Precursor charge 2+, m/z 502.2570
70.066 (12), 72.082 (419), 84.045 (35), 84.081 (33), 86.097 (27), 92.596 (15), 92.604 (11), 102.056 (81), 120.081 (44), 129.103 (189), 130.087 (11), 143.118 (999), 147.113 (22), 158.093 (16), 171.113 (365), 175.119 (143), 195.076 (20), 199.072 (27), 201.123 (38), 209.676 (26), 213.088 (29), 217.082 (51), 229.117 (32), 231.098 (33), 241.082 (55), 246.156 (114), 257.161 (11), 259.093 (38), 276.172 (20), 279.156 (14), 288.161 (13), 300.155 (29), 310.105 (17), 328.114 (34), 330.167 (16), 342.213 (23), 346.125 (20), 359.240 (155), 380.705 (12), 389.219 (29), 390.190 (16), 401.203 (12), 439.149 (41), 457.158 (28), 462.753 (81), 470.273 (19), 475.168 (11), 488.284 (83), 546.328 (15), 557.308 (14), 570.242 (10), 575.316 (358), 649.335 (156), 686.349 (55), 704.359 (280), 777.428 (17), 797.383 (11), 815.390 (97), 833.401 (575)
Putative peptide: AVEESELAR, 99%
Modified residues: none | Formula: C41H70N12O17 | Theoretical neutral mass: 1002.4982 Da | Share of listed intensity explained: 83% | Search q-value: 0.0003 | Neutral mass: 1002.499 Da | Residues the ladder does not order: A1-V2
Ion assignments:
imm(V)	72.082
imm(E-H2O)	84.045
imm(L/I)	86.097
imm(E)	102.056
a2	143.118
y1-NH3	158.093
b2	171.113
y1	175.119
internal ES-H2O	199.072
internal VE-CO	201.123
internal ES	217.082
internal VE	229.117
internal EE-CO	231.098
internal EE-H2O	241.082
y2	246.156
internal EE	259.093
y5-H2O++	279.156
y5++	288.161
b3	300.155
internal EES-H2O	328.114
internal SEL	330.167
y3-NH3	342.213
internal EES	346.125
y3	359.240
internal SELA	401.203
y4-H2O	470.273
internal EESE	475.168
y4	488.284
y5-H2O	557.308
y5	575.316
y6-H2O	686.349
y6	704.359
y7-H2O	815.390
y7	833.401

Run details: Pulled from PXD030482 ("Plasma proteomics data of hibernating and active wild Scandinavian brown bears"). The sample originates from Ursus arctos arctos. Conditions of this sample: material: blood plasma (EDTA); extract: 50K MWCO filter permeate. The peptides come from proteins digested with trypsin. MS instrument: Q Exactive HF | fragmentation: HCD.